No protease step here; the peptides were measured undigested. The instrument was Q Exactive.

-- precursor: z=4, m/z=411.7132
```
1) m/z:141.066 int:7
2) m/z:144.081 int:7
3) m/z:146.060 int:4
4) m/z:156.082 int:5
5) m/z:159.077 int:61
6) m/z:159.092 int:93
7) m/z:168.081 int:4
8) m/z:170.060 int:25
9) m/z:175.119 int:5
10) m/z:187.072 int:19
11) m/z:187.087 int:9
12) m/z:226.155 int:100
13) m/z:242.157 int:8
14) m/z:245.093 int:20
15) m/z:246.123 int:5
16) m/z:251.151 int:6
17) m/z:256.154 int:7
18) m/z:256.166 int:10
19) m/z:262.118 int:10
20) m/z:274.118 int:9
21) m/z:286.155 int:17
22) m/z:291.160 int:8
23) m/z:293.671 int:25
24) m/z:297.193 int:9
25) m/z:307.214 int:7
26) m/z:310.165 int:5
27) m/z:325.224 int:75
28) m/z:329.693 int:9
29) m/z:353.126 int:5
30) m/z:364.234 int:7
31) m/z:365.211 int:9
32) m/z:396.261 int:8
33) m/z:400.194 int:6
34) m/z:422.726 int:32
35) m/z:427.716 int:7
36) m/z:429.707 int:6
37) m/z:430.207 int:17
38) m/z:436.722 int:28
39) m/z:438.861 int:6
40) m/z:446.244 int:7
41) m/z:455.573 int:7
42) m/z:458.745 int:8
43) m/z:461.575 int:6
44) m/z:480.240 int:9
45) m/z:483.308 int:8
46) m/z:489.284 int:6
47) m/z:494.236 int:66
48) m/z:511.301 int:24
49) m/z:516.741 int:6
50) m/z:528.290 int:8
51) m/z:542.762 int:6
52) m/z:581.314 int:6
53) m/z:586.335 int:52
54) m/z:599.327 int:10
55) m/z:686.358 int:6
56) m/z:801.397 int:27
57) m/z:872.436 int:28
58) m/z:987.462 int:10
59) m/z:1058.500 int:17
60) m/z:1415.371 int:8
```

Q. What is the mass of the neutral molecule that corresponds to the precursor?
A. In daltons, 1642.824, from (m/z − 1.00728) × 4.

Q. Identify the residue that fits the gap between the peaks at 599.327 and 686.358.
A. Measured gap 87.031 versus residue mass 87.032: a match to serine (S).

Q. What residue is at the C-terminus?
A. Glycine (G).

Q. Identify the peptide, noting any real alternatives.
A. DAGRKASWDAPKVWG
Estimated confidence: 0.99

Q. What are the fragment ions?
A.
a(2)	159.08
imm(W)	159.09
b(2)	187.07
internal PK	226.16
internal SW-CO	246.12
y(2)	262.12
internal SW	274.12
internal VW	286.16
b(6)-H2O^2	291.16
y(5)^2	293.67
internal APK	297.19
internal PKV	325.22
internal APKV	396.26
b(4)	400.19
b(8)-H2O^2	427.72
b(8)^2	436.72
b(13)^3	461.58
y(4)	489.28
b(9)^2	494.24
internal PKVW	511.30
b(5)	528.29
b(6)-H2O	581.31
y(5)	586.34
b(6)	599.33
b(7)	686.36
b(8)	872.44
b(9)	987.46
b(10)	1058.50

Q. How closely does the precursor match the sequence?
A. Error in ppm: +1.3 (calculated m/z 411.7127).